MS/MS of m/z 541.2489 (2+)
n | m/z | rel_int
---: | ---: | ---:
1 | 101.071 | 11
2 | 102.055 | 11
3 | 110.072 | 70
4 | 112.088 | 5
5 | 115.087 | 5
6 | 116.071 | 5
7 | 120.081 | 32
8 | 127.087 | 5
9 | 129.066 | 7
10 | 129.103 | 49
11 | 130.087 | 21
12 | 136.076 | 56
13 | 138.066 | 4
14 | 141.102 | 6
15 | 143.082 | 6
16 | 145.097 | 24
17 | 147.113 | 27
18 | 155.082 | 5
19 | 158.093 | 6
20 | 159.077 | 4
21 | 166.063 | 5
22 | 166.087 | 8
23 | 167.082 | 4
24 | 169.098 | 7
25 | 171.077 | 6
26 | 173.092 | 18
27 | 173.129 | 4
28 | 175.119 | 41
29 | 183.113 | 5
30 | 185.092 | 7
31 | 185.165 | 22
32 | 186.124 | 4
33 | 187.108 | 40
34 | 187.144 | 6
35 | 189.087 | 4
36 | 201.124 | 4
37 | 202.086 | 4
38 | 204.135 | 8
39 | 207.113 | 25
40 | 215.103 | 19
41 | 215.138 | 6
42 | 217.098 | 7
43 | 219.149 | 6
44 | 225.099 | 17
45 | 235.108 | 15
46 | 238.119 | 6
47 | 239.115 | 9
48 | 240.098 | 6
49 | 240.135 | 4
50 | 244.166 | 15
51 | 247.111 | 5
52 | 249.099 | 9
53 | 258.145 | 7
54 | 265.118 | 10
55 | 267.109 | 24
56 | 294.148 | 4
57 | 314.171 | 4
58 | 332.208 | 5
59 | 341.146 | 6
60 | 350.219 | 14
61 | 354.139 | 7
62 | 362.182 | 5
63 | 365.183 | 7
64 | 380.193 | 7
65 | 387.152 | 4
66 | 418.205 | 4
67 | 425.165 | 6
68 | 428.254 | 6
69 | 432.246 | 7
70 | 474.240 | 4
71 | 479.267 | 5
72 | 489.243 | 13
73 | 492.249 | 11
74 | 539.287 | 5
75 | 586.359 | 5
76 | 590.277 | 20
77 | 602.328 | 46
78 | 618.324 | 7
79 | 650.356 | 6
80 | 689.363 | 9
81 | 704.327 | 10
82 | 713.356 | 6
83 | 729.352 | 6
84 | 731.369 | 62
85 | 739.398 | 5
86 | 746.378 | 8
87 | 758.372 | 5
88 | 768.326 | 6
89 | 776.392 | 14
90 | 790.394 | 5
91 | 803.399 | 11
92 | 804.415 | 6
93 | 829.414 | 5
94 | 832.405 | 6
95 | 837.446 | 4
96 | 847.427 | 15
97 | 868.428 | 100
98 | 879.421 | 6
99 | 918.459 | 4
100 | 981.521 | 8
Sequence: DVVM(+15.99)EPTM(+15.99)K
Confidence: 90%
PTMs: oxidation on M4 and oxidation on M8; Calculated mass: 1080.4831 Da; Mass error: +0.1 ppm; Share of listed intensity explained: 18%; Backbone bonds with an ion: 5 of 8; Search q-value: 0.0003; Source protein: RNA cytidine acetyltransferase (NAT10, Q9H0A0); Order not fixed by the main ion series: D1-V2, M4-E5, P6-T7
Identified fragments: 102.055 -> immonium E | 129.103 -> y1-H2O | 130.087 -> y1-NH3 | 147.113 -> y1 | 187.108 -> a2 | 215.103 -> b2 | 294.148 -> y2 | 314.171 -> b3 | 428.254 -> y4-CH4SO | 474.240 -> y4-H2O | 492.249 -> y4 | 704.327 -> y6-CH4SO | 768.326 -> y6 | 803.399 -> y7-CH4SO

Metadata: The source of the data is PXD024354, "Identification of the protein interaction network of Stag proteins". The sample derives from Homo sapiens. Conditions of this sample: strain: HCT116 RAD21-mAID-mClover OsTIR1; material: chromatin-bound protein immunoprecipitate. Proteins were subjected to digestion with trypsin. Instrument = Q Exactive. Peaks come from MaxQuant's processed lists, in which most multiply charged fragments are given as 1+.